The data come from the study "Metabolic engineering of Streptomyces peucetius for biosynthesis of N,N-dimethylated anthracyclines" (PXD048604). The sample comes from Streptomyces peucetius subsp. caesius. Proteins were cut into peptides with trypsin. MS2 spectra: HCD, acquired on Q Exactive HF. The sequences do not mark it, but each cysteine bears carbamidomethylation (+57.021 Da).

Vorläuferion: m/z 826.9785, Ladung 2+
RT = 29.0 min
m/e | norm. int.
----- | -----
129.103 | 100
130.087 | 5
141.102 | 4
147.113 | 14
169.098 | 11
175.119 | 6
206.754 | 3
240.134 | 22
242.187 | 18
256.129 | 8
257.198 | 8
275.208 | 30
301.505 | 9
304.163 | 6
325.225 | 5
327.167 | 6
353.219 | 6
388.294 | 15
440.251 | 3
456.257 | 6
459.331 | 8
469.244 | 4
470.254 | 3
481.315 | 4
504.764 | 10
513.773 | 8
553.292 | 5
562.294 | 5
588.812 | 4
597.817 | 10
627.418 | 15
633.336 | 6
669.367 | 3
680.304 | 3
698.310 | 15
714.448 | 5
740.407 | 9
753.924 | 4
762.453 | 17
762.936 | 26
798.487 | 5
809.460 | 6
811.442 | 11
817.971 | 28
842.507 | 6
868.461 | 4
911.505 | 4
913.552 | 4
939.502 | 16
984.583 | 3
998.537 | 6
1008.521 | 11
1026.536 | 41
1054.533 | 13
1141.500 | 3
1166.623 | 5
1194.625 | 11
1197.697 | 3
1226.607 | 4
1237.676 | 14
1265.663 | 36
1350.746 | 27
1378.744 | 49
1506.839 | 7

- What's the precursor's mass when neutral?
  1651.942 Da = 2 × (m/z − 1.00728).

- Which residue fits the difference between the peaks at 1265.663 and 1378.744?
  gap=113.081; residue=leucine or isoleucine (L/I); residue mass=113.084

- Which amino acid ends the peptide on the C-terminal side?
  It is lysine (K).

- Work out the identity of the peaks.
  - y1, 147.11
- y2, 275.21
- y3, 388.29
- y4, 459.33
- y6, 627.42
- y7, 714.45
- y9, 842.51
- y10, 913.55
- y11, 984.58
- y13, 1197.70
- y16 2+, 762.45
- b4, 456.26
- b6, 669.37
- b7, 740.41
- b8, 811.44
- b9, 868.46
- b10, 939.50
- b10 2+, 470.25
- b11, 1026.54
- b11 2+, 513.77
- b12 2+, 562.29
- b13, 1194.63
- b13 2+, 597.82
- b14, 1265.66
- b14 2+, 633.34
- b15, 1378.74
- b16, 1506.84
- b16 2+, 753.92
- y1-H2O, 129.10
- y1-NH3, 130.09
- y2-H2O, 257.20
- b11-H2O, 1008.52
- b11-H2O 2+, 504.76
- b12-H2O 2+, 553.29
- b13-H2O 2+, 588.81
- a10, 911.51
- a11, 998.54
- a13, 1166.62
- a15, 1350.75
- parent-H2O 2+, 817.97
- int PA-CO, 141.10
- int PA, 169.10
- int PAA, 240.13
- int LK, 242.19
- int ASP, 256.13
- int ASPA, 327.17
- int PAAL, 353.22
- int PAALK, 481.32

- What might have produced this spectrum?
  EGLRNVAAGASPAALKK
Probability: 0.99

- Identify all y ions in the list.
  y1, y2, y3, y4, y6, y7, y9, y10, y11, y13 and y16.

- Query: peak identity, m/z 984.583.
  The m/z 984.583 peak is y11, meaning the last 11 residues (AAGASPAALKK), charge 1+.